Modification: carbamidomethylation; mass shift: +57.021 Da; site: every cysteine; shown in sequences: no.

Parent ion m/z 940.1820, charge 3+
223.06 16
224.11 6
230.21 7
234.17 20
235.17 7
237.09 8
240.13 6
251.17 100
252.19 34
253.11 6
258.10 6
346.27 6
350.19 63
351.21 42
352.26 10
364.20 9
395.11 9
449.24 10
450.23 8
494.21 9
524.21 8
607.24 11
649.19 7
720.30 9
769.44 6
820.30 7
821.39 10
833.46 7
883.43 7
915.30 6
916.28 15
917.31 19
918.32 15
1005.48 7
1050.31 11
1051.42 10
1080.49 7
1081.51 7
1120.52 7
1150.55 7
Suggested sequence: SLGVHLILATQKPGGIIDDQIWSNSR (90%)
Mods: none
Precursor mass error: +3.7 ppm
Intensity explained: 15%
Cleavages seen: 8 of 25
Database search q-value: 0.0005
Protein: ESX secretion system protein YukB (yukB, C0SPA7)
Residues: 819-844
Species: Bacillus subtilis
Order not fixed by the main ion series: S1-G3, A9-I17, D18-I21, W22-R26
Identified fragments: 240.13 = b3-H2O | 258.10 = b3 | 494.21 = b5 | 607.24 = b6 | 649.19 = y5 | 720.30 = b7 | 821.39 = y22^3 | 833.46 = b8 | 1050.31 = y19^2 | 1120.52 = y9

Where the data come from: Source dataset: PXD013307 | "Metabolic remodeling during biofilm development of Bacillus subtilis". The sample was prepared from Bacillus subtilis subsp. subtilis NCIB 3610 = ATCC 6051 = DSM 10. Experimental condition: strain: NCIB 3610; material: pellicle biofilm cells; time: 28 h. Enzyme: trypsin. Fragmentation mode: HCD. The fragment scans are low resolution (about ±0.5 m/z).